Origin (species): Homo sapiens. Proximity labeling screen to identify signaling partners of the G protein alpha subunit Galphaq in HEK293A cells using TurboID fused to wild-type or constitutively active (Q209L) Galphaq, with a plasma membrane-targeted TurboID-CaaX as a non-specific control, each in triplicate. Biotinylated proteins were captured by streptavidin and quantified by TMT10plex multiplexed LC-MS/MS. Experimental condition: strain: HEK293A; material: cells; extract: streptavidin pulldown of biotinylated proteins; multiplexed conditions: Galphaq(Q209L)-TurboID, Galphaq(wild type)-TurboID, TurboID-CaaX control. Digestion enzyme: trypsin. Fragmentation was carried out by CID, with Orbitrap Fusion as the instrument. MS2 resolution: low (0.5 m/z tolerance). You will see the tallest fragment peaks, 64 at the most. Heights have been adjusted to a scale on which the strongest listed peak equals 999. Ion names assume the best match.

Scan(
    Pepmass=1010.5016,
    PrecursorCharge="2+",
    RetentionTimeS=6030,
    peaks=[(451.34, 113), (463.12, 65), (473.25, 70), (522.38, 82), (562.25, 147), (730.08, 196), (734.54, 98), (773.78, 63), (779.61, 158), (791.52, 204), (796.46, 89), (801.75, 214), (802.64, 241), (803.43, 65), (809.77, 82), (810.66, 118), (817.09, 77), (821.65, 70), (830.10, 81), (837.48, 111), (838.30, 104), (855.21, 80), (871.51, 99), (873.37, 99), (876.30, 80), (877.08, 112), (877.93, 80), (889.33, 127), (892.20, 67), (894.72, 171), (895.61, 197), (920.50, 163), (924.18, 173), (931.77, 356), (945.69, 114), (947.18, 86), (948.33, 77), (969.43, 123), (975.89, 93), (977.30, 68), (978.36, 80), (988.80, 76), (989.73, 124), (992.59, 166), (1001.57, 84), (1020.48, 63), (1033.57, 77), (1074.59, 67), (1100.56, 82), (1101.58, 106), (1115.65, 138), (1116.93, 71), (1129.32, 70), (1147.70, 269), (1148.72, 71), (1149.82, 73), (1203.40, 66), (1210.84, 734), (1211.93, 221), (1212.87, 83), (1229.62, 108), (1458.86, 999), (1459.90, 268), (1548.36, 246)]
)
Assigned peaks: 451.34 y1, 463.12 b4, 522.38 y2, 562.25 b5, 730.08 y11++, 734.54 y4, 779.61 y12++, 791.52 y5, 873.37 b8, 920.50 y6, 969.43 b9-H2O, 1001.57 prec-H2O++, 1033.57 y7, 1100.56 b10, 1147.70 y8, 1148.72 y8 13C, 1229.62 b11, 1458.86 y11, 1459.90 y11 13C
Match: M[+15.9949]DAEVPDVNIEGPDAK[+304.2071]
Certainty: almost certain, 99%
Next best: none close
Modified residues: oxidation on M1 and a TMTpro tag on K16; Cleavages seen: 9 of 15; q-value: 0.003; Protein: Neuroblast differentiation-associated protein AHNAK (AHNAK, Q09666); Residues: 1418-1433; Observed mass: 2018.989 Da; Order not shown by the fragments: M1-E4, P6-V8, P13-D14